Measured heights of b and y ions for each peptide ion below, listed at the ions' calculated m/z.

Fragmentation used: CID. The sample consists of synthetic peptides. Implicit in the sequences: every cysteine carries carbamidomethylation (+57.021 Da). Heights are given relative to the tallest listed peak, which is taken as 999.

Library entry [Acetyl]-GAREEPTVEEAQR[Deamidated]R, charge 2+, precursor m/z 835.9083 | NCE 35
327.178 = 160 (b3+), 332.204 = 40 (y2+), 392.185 = 10 (b7++)
456.220 = 180 (b4+), 495.254 = 30 (y8++), 506.241 = 20 (b9++)
531.300 = 230 (y4+), 543.781 = 10 (y9++), 570.762 = 20 (b10++)
585.263 = 999 (b5+), 606.281 = 30 (b11++), 660.342 = 220 (y5+)
670.310 = 20 (b12++), 672.823 = 10 (y11++), 748.852 = 40 (b13++)
783.363 = 999 (b7+), 786.392 = 120 (y13++), 789.385 = 130 (y6+)
882.432 = 220 (b8+), 888.453 = 10 (y7+), 1011.474 = 649 (b9+)
1086.554 = 649 (y9+), 1140.517 = 739 (b10+), 1211.554 = 90 (b11+)
1215.596 = 60 (y10+), 1339.612 = 80 (b12+), 1344.639 = 60 (y11+)
1496.698 = 60 (b13+)

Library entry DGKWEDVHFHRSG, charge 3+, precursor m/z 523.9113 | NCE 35
301.151 = 10 (b3+), 302.154 = 20 (y5++), 319.172 = 30 (y3+)
370.683 = 160 (y6++), 420.217 = 999 (y7++), 456.231 = 130 (y4+)
477.731 = 60 (y8++), 484.217 = 90 (b8++), 487.230 = 50 (b4+)
542.252 = 80 (y9++), 557.751 = 20 (b9++), 603.300 = 260 (y5+)
616.273 = 60 (b5+), 626.281 = 30 (b10++), 635.292 = 529 (y10++)
699.339 = 20 (y11++), 727.850 = 10 (y12++), 731.299 = 480 (b6+)
740.359 = 20 (y6+), 830.368 = 40 (b7+)

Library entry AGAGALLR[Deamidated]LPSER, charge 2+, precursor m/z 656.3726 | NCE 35
257.124 = 10 (b4+), 328.162 = 60 (b5+), 391.194 = 30 (y3+)
412.753 = 60 (b9++), 441.246 = 170 (b6+), 488.246 = 999 (y4+)
554.330 = 230 (b7+), 556.825 = 20 (y10++), 592.343 = 20 (y11++)
601.330 = 559 (y5+), 711.415 = 180 (b8+), 758.416 = 370 (y6+)
824.499 = 420 (b9+), 871.500 = 290 (y7+), 921.552 = 20 (b10+)
984.584 = 140 (y8+), 1055.621 = 20 (y9+), 1137.626 = 20 (b12+)

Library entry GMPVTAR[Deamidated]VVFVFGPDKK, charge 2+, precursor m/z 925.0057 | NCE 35
275.208 = 60 (y2+), 385.190 = 10 (b4+), 469.261 = 10 (y8++)
486.238 = 40 (b5+), 487.287 = 70 (y4+), 544.309 = 240 (y5+)
557.275 = 120 (b6+), 646.872 = 20 (y11++), 681.866 = 10 (b13++)
682.390 = 20 (y12++), 691.377 = 310 (y6+), 714.360 = 20 (b7+)
732.914 = 170 (y13++), 790.446 = 180 (y7+), 813.429 = 80 (b8+)
830.975 = 999 (y15++), 851.953 = 20 (b16++), 896.495 = 20 (y16++)
912.497 = 30 (b9+), 937.514 = 250 (y8+), 1036.583 = 300 (y9+)
1059.566 = 40 (b10+), 1135.651 = 480 (y10+), 1158.634 = 80 (b11+)
1292.736 = 100 (y11+), 1305.702 = 80 (b12+), 1362.724 = 30 (b13+)
1363.773 = 120 (y12+), 1464.821 = 80 (y13+), 1563.889 = 10 (y14+)
1574.804 = 60 (b15+), 1660.942 = 10 (y15+), 1702.899 = 20 (b16+)

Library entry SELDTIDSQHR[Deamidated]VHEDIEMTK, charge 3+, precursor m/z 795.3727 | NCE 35
248.160 = 21 (y2+), 254.625 = 10 (y4++), 330.166 = 167 (b3+)
379.201 = 114 (y3+), 445.193 = 167 (b4+), 501.732 = 156 (y8++)
508.244 = 42 (y4+), 546.241 = 167 (b5+), 551.266 = 239 (y9++)
563.754 = 10 (b10++), 621.328 = 250 (y5+), 629.808 = 62 (y10++)
642.297 = 73 (b11++), 659.325 = 114 (b6+), 698.338 = 177 (y11++)
736.355 = 83 (y6+), 760.360 = 125 (b13++), 762.367 = 125 (y12++)
774.352 = 687 (b7+), 805.883 = 114 (y13++), 824.882 = 21 (b14++)
861.384 = 83 (b8+), 863.397 = 999 (y14++), 865.397 = 167 (y7+)
882.395 = 52 (b15++), 919.939 = 593 (y15++), 970.463 = 583 (y16++)
989.442 = 52 (b9+), 1002.456 = 229 (y8+), 1003.458 = 302 (b17++)
1027.976 = 916 (y17++), 1068.979 = 114 (b18++), 1084.518 = 781 (y18++)
1101.525 = 146 (y9+), 1119.503 = 83 (b19++), 1126.501 = 62 (b10+)
1382.655 = 21 (b12+)

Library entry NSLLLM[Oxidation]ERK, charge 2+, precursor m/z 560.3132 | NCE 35
202.082 = 120 (b2+), 303.214 = 529 (y2+), 315.166 = 709 (b3+)
346.692 = 20 (y5++), 403.234 = 90 (y6++), 428.250 = 420 (b4+)
432.257 = 180 (y3+), 459.776 = 460 (y7++), 487.260 = 70 (b8++)
503.292 = 350 (y8++), 541.334 = 120 (b5+), 579.292 = 390 (y4+)
688.370 = 30 (b6+), 692.376 = 999 (y5+), 805.460 = 889 (y6+)
817.412 = 220 (b7+), 918.544 = 140 (y7+), 973.514 = 190 (b8+)

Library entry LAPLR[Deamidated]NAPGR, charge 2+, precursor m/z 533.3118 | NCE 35
329.193 = 70 (y3+), 400.230 = 20 (y4+), 441.251 = 999 (y8++)
476.770 = 20 (y9++), 514.273 = 50 (y5+), 671.358 = 20 (y6+)
737.430 = 30 (b7+), 881.495 = 40 (y8+)